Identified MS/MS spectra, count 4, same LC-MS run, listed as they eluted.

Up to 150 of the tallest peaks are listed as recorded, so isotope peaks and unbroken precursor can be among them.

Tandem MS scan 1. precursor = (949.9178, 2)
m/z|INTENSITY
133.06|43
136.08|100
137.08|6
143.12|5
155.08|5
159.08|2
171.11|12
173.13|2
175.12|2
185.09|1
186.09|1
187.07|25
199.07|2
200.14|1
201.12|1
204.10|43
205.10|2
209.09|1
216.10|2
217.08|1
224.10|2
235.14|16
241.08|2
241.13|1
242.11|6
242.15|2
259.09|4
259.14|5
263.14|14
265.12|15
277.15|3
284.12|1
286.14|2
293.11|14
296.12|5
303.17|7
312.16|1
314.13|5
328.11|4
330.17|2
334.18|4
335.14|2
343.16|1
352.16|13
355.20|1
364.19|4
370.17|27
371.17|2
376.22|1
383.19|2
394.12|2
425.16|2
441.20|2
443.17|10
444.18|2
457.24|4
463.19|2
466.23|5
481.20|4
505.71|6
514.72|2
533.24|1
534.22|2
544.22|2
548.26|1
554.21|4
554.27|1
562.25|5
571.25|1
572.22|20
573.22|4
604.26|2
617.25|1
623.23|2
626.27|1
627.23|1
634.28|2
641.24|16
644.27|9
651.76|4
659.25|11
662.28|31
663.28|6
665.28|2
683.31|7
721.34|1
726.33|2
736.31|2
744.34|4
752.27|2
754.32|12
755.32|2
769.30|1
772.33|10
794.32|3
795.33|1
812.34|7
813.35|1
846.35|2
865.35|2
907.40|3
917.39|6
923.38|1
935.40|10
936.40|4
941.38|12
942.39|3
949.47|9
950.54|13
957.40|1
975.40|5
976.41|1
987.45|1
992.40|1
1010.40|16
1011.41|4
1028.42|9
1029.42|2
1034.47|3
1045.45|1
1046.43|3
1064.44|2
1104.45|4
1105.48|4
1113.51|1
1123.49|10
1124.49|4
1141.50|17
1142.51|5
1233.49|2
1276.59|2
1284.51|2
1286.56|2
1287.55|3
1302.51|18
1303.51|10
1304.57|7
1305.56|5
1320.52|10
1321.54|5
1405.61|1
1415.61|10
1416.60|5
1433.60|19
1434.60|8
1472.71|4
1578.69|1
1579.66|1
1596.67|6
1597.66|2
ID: YEPGSQPSEEESLYVAN
Chance of being right: 99%
Share of listed intensity explained: 64%
Source protein: Fructose-bisphosphate aldolase (PTTT1_LOCUS32961, A0A8J9TRB0)
Peptide ends: one end was not made by the enzyme
Order not fixed by the main ion series: Y1-E2, P3-S5, P7-E9
Ion assignments:
m/z 133.06: y(1)
m/z 136.08: imm Y
m/z 137.08: imm Y isotope
m/z 143.12: internal VA-CO
m/z 155.08: internal PG
m/z 171.11: internal VA
m/z 173.13: internal SL-CO
m/z 185.09: internal PS
m/z 186.09: y(2)-H2O
m/z 187.07: y(2)-NH3
m/z 199.07: internal SE-H2O
m/z 201.12: internal SL
m/z 204.10: y(2)
m/z 205.10: y(2) isotope
m/z 216.10: internal SQ
m/z 217.08: internal SE
m/z 224.10: internal PGS-H2O
m/z 235.14: internal YV-CO
m/z 241.08: internal EE-H2O
m/z 242.11: internal PGS
m/z 259.09: internal EE
m/z 263.14: internal YV
m/z 265.12: a(2)
m/z 277.15: internal LY
m/z 284.12: internal EPG
m/z 286.14: y(3)-NH3
m/z 293.11: b(2)
m/z 296.12: internal PSE-H2O
m/z 303.17: y(3)
m/z 312.16: internal ESL-H2O
m/z 314.13: internal PSE
m/z 330.17: internal ESL
m/z 334.18: internal YVA
m/z 364.19: internal SLY
m/z 370.17: internal PGSQ
m/z 371.17: internal PGSQ isotope
m/z 376.22: internal LYV
m/z 443.17: internal PSEE
m/z 444.18: internal PSEE isotope
m/z 466.23: y(4)
m/z 534.22: b(5)
m/z 572.22: internal PSEEE
m/z 573.22: internal PSEEE isotope
m/z 634.28: a(6)
m/z 644.27: b(6)-H2O
m/z 659.25: internal PSEEES
m/z 662.28: b(6)
m/z 663.28: b(6) isotope
m/z 907.40: y(8)-NH3
m/z 957.40: b(9)-H2O
m/z 975.40: b(9)
m/z 976.41: b(9) isotope
m/z 1104.45: b(10)
m/z 1233.49: b(11)
m/z 1302.51: b(12)-H2O
m/z 1303.51: b(12)-H2O isotope
m/z 1320.52: b(12)
m/z 1405.61: a(13)
m/z 1415.61: b(13)-H2O
m/z 1416.60: b(13)-H2O isotope
m/z 1433.60: b(13)
m/z 1434.60: b(13) isotope
m/z 1596.67: b(14)
m/z 1597.66: b(14) isotope

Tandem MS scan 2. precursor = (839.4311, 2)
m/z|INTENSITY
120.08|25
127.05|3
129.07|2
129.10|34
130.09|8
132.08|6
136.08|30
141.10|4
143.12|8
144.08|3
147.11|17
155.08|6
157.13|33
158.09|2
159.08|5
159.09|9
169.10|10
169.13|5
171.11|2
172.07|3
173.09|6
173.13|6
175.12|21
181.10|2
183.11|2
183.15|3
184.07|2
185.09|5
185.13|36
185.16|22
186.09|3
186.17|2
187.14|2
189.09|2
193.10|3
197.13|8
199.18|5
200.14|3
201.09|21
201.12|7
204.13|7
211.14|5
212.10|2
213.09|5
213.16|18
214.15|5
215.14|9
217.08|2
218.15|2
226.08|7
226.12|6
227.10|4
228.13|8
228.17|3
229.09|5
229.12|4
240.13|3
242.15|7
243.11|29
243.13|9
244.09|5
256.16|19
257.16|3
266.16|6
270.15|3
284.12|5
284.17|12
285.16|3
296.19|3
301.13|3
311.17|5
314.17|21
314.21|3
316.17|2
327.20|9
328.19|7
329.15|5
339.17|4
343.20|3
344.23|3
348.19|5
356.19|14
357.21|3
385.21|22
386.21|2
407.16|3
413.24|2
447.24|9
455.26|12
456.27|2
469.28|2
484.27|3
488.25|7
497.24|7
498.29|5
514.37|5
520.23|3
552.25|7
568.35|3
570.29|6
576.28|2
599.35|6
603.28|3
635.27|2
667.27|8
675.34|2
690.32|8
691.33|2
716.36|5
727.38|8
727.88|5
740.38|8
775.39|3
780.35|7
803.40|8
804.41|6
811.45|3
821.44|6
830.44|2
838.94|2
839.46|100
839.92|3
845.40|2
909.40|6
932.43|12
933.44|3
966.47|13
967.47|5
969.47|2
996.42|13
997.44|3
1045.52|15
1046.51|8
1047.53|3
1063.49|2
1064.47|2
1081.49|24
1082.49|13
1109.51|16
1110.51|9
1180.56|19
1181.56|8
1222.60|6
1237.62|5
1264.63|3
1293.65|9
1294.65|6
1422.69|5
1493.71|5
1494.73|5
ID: VINQILSEIDGM[Oxidation]GSGK selected as M+1
Chance of being right: 99%
Share of listed intensity explained: 23%
Source protein: AAA+ ATPase domain-containing protein (PHATRDRAFT_41850, B7FUQ8)
Order not fixed by the main ion series: V1-I2, G11-M12, G13-S14
Ion assignments:
m/z 129.10: y(1)-H2O
m/z 130.09: y(1)-NH3
m/z 147.11: y(1)
m/z 185.16: a(2)
m/z 186.17: a(2) isotope
m/z 204.13: y(2)
m/z 213.16: b(2)
m/z 327.20: b(3)
m/z 348.19: y(4)
m/z 455.26: b(4)
m/z 456.27: b(4) isotope
m/z 488.25: y(6)-CH4SO
m/z 552.25: y(6)
m/z 568.35: b(5)
m/z 603.28: y(7)-CH4SO
m/z 667.27: y(7)
m/z 716.36: y(8)-CH4SO
m/z 780.35: y(8)
m/z 845.40: y(9)-CH4SO
m/z 909.40: y(9)
m/z 932.43: y(10)-CH4SO
m/z 933.44: y(10)-CH4SO isotope
m/z 996.42: y(10)
m/z 1045.52: y(11)-CH4SO
m/z 1046.51: y(11)-CH4SO isotope
m/z 1109.51: y(11)
m/z 1110.51: y(11) isotope
m/z 1222.60: y(12)

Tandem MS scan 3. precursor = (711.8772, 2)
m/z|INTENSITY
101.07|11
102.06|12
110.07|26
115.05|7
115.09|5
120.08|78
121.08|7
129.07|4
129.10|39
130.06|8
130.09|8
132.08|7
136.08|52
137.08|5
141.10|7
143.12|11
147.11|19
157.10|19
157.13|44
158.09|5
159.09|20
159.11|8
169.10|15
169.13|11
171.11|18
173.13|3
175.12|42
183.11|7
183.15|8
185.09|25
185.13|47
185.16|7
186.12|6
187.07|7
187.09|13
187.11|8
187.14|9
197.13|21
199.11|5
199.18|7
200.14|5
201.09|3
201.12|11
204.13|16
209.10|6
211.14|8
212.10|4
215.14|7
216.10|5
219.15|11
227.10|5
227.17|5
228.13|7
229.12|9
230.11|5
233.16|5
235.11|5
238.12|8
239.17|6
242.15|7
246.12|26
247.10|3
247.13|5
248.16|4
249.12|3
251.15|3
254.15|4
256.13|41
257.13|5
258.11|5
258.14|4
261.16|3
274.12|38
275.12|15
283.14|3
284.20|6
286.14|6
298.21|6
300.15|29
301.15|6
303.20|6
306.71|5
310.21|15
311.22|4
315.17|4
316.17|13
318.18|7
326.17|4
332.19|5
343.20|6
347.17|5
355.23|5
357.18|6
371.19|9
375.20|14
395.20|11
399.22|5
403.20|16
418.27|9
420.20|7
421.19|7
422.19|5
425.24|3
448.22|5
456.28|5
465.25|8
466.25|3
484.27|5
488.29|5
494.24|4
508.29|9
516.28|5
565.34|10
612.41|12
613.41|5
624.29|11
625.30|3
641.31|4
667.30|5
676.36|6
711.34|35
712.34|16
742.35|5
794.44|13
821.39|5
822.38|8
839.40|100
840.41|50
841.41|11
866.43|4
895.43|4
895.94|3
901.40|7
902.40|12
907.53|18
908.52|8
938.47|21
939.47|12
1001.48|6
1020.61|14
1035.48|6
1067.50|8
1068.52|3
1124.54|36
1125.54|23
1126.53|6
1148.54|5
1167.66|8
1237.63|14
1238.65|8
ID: ALLGEVPTFFGDR selected as M+1
Chance of being right: 99%
Share of listed intensity explained: 36%
Source protein: ABC transporter (PHATRDRAFT_43299, B7FRS8)
Order not fixed by the main ion series: A1-L2, G11-D12
Ion assignments:
m/z 102.06: imm E
m/z 120.08: imm F
m/z 121.08: imm F isotope
m/z 157.13: a(2)
m/z 158.09: y(1)-NH3
m/z 175.12: y(1)
m/z 185.13: b(2)
m/z 284.20: internal LLG
m/z 286.14: internal GEV
m/z 298.21: b(3)
m/z 300.15: internal LGE
m/z 301.15: internal LGE isotope
m/z 326.17: internal EVP
m/z 347.17: y(3)
m/z 355.23: b(4)
m/z 399.22: internal LGEV
m/z 420.20: y(7) 2+
m/z 456.28: a(5)
m/z 484.27: b(5)
m/z 494.24: y(4)
m/z 565.34: b(6)-H2O
m/z 641.31: y(5)
m/z 742.35: y(6)
m/z 821.39: y(7)-H2O
m/z 822.38: y(7)-NH3
m/z 839.40: y(7)
m/z 840.41: y(7) isotope
m/z 841.41: y(7) 2nd isotope
m/z 938.47: y(8)
m/z 939.47: y(8) isotope
m/z 1124.54: y(10)
m/z 1125.54: y(10) isotope
m/z 1237.63: y(11)

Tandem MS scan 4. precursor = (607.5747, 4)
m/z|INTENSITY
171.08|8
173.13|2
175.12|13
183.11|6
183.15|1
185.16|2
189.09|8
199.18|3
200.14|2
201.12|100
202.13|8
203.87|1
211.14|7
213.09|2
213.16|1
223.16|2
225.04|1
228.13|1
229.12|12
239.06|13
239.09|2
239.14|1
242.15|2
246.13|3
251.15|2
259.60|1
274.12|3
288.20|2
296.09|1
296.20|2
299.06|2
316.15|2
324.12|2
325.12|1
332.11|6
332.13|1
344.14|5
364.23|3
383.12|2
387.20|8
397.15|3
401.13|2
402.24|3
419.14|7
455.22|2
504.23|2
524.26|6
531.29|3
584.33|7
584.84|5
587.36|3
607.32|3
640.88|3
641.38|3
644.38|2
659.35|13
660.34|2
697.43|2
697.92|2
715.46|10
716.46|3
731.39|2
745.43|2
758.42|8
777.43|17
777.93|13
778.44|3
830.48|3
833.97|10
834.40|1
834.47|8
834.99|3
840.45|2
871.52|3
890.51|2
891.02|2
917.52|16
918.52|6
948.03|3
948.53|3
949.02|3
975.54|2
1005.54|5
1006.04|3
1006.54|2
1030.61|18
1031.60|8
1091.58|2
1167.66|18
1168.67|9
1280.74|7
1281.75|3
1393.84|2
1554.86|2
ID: DISTDDLLC[Carbamidomethyl]LLHLSDKWLLR selected as M+1
Chance of being right: 99%
Share of listed intensity explained: 75%
Source protein: BTB domain-containing protein (PTTT1_LOCUS32572, A0A8J9X6N1)
Order not fixed by the main ion series: D1-I2, W17-L18
Ion assignments:
m/z 171.08: internal ST-H2O
m/z 175.12: y(1)
m/z 189.09: internal ST
m/z 201.12: a(2)
m/z 202.13: a(2) isotope
m/z 223.16: internal LH-CO
m/z 229.12: b(2)
m/z 246.13: internal LC[Carbamidomethyl]-CO
m/z 251.15: internal LH
m/z 274.12: internal LC[Carbamidomethyl]
m/z 288.20: y(2)
m/z 316.15: b(3)
m/z 332.11: internal TDD
m/z 344.14: internal DDL
m/z 364.23: internal LLH
m/z 387.20: internal LLC[Carbamidomethyl]
m/z 419.14: internal STDD
m/z 524.26: internal C[Carbamidomethyl]LLH
m/z 584.33: y(9) 2+
m/z 584.84: y(9) 2+ isotope
m/z 587.36: y(4)
m/z 607.32: parent 4+
m/z 640.88: y(10) 2+
m/z 641.38: y(10) 2+ isotope
m/z 697.43: y(11) 2+
m/z 715.46: y(5)
m/z 777.43: y(12) 2+
m/z 777.93: y(12) 2+ isotope
m/z 778.44: y(12) 2+ 2nd isotope
m/z 830.48: y(6)
m/z 833.97: y(13) 2+
m/z 834.47: y(13) 2+ isotope
m/z 890.51: y(14) 2+
m/z 917.52: y(7)
m/z 918.52: y(7) isotope
m/z 948.03: y(15) 2+
m/z 948.53: y(15) 2+ isotope
m/z 1005.54: y(16) 2+
m/z 1006.04: y(16) 2+ isotope
m/z 1030.61: y(8)
m/z 1031.60: y(8) isotope
m/z 1167.66: y(9)
m/z 1168.67: y(9) isotope
m/z 1280.74: y(10)
m/z 1281.75: y(10) isotope
m/z 1393.84: y(11)

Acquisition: The material is from Phaeodactylum tricornutum. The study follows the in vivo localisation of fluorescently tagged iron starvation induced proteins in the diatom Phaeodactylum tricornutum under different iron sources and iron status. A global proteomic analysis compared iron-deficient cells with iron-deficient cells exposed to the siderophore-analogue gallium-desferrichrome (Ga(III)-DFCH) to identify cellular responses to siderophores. The sample: material: cells. Proteolytic enzyme: trypsin. Mass spectrometer used: Q Exactive Plus.